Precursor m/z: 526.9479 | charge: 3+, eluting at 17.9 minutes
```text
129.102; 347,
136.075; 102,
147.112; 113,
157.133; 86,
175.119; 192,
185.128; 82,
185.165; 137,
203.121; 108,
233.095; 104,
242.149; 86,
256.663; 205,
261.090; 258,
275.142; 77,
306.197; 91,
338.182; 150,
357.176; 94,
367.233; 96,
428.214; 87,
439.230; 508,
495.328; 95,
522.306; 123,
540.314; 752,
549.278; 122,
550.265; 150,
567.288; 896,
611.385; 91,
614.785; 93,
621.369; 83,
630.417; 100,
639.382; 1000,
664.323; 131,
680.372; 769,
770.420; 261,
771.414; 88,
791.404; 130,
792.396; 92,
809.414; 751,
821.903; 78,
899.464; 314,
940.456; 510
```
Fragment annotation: 639.382 -> b7, 567.288 -> y4, 680.372 -> y5, 540.314 -> b6, 809.414 -> y6, 940.456 -> y7, 439.230 -> y3, 899.464 -> b9, 770.420 -> b8, 261.090 -> internal ME, 175.119 -> y1, 338.182 -> y2, 550.265 -> y4-NH3, 791.404 -> y6-H2O, 522.306 -> b6-H2O, 549.278 -> y4-H2O, 233.095 -> internal ME-CO, 136.075 -> Imm-Y, 367.233 -> internal GPIV, 611.385 -> a7, 242.149 -> internal LQ, 621.369 -> b7-H2O, 275.142 -> y4-H2O++
What it could be:
1. SGKGPIVMELQTYR (0.99)
Molecular formula: C69H115N19O21S
Error: -1.1 ppm
Backbone bonds with an ion: 8 of 13
Protein: Pyruvate dehydrogenase E1 component subunit alpha, testis-specific form, mitochondrial (Pdha2, P35487)
Position in protein: 276-289
Measured neutral mass: 1577.822 Da

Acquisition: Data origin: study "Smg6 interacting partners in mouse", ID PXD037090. Taxonomy: Mus musculus. Sample conditions: material: chromatoid body from testis; genotype: control (Smg6 floxed, Ngn3-Cre negative); extract: DDX4 immunoprecipitation (chromatoid body isolation). Digestion: trypsin. MS instrument: LTQ Orbitrap Elite | fragmentation: HCD.